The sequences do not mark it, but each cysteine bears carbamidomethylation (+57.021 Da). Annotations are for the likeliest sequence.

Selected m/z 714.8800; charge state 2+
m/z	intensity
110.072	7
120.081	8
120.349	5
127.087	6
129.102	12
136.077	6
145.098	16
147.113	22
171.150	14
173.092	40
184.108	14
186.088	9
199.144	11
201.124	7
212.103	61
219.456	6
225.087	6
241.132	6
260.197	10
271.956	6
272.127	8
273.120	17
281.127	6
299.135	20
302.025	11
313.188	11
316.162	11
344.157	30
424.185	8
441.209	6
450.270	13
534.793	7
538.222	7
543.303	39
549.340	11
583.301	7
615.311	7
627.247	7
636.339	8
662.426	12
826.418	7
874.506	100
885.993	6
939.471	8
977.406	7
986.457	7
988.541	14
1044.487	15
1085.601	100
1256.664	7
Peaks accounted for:
- 129.102: y(1)-18
- 145.098: a(2)
- 147.113: y(1)
- 173.092: b(2)
- 212.103: b(3)-18
- 260.197: y(2)
- 273.120: internal TGN
- 316.162: a(4)
- 344.157: b(4)
- 424.185: b(5)-17
- 441.209: b(5)
- 450.270: y(3)
- 534.793: y(9)-17^2+
- 538.222: b(6)-17
- 543.303: y(9)^2+
- 549.340: y(4)
- 615.311: internal PDIVW(+3.99)
- 636.339: internal PNPDIV
- 662.426: y(5)
- 874.506: y(7)
- 988.541: y(8)
- 1085.601: y(9)
- 1256.664: y(11)
Match: ATGNPNPDIVW(+3.99)LK
Probability correct: 90%
Lower-ranked matches: none found
Mods: oxidation to kynurenine on W11; Elemental formula: C64H101N17O20; Precursor mass error: +3.2 ppm; Share of listed intensity explained: 71%; Backbone bonds with an ion: 9 of 12; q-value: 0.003; Protein: Titin (TTN, Q8WZ42); Protein's organism: Homo sapiens

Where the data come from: Sample organism: Homo sapiens. Sample conditions: run type: pooled QC; method: Q Exactive HF-X, label-free data-dependent acquisition, unfractionated. Protease for the digest: trypsin. Peptide fragmentation: HCD.